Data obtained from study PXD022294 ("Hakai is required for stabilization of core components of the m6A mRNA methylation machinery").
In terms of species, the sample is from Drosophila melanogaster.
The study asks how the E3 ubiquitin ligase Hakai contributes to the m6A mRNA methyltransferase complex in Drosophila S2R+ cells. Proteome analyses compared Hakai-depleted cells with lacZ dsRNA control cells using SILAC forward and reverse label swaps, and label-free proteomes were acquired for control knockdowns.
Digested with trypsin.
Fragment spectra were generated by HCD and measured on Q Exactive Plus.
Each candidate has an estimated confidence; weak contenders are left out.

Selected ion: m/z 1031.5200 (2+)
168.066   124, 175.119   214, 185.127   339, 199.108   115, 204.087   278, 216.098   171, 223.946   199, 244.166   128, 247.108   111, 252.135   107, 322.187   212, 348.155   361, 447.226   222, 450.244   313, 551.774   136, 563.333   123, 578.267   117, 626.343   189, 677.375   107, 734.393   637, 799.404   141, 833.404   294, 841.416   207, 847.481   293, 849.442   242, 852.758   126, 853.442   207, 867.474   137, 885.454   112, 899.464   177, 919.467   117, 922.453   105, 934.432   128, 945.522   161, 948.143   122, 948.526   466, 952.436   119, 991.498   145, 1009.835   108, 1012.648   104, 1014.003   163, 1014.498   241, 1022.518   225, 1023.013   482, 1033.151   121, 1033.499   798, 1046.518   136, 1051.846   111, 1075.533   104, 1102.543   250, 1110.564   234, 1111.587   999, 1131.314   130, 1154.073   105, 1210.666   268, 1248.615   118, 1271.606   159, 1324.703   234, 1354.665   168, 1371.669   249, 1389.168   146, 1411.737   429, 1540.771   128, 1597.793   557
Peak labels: {"185.127": "y1 +R[Label:13C(6)15N(4)]", "322.187": "y2 +H", "450.244": "y4 +GA", "563.333": "y5 +I", "677.375": "y6 +N", "734.393": "y7 +G", "847.481": "y8 +L", "948.526": "y9 +T", "1111.587": "y10 +Y", "1210.666": "y11 +V", "1324.703": "y12 +N", "1411.737": "y13 +S", "1540.771": "y14 +E", "1597.793": "y15 +G", "799.404": "y15++", "899.464": "y17++ +TV", "247.108": "b2-H2O", "348.155": "b3-H2O", "447.226": "b4-H2O", "934.432": "b9-NH3", "1022.518": "prec-H2O++", "1023.013": "prec-NH3++"}
Possible sequences:
- YTTVGESNVYTLGNIGAHR[Label:13C(6)15N(4)] (near certain)
PTMs: a heavy SILAC label on R19; Chemical formula: C83[13C]6H138N22[15N]4O30; Share of listed intensity explained: 49%; Cleavages seen: 15 of 18; Species: Drosophila melanogaster; Stretches of unproven order: Y1-T2, T3-V4, G16-A17